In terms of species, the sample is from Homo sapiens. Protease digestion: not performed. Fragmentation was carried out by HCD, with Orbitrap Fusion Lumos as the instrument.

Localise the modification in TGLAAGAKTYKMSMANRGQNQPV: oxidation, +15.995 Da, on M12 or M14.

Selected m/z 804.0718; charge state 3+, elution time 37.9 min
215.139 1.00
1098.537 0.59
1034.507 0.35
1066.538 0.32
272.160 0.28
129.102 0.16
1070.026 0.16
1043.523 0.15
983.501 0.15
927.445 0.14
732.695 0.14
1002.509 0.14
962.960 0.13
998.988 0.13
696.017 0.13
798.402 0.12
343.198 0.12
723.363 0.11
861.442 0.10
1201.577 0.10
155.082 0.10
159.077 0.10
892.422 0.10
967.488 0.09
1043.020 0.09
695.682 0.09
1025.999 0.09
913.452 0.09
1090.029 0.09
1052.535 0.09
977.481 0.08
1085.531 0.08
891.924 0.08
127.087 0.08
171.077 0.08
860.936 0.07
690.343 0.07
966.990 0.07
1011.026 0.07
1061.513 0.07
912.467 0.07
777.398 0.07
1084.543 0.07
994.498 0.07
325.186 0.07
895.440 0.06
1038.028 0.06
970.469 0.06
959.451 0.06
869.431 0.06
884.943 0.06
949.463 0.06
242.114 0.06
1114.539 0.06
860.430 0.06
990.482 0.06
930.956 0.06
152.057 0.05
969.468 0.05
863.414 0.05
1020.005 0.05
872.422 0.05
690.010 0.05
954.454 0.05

Compatible with y10 at 1114.539 and y11 at 1201.577: M12. Not compatible: M14. Position of the modification: M12. Written out: TGLAAGAKTYKM[Oxidation]SMANRGQNQPV.

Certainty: 0.98
Identified fragments:
215.139,y2
912.467,y8
983.501,y9
1114.539,y10
1201.577,y11
970.469,y17(2+)
998.988,y18(2+)
1070.026,y20(2+)
159.077,b2
272.160,b3
343.198,b4
884.943,b17(2+)
913.452,b18(2+)
977.481,b19(2+)
1034.507,b20(2+)
1098.537,b21(2+)
895.440,y8-NH3
966.990,y18-CH4SO(2+)
990.482,y18-NH3(2+)
1038.028,y20-CH4SO(2+)
1061.513,y20-NH3(2+)
325.186,b4-H2O
1025.999,b20-NH3(2+)
1090.029,b21-NH3(2+)
798.402,precursor-NH3(3+)
967.488,y18-CH4SO(2+) 13C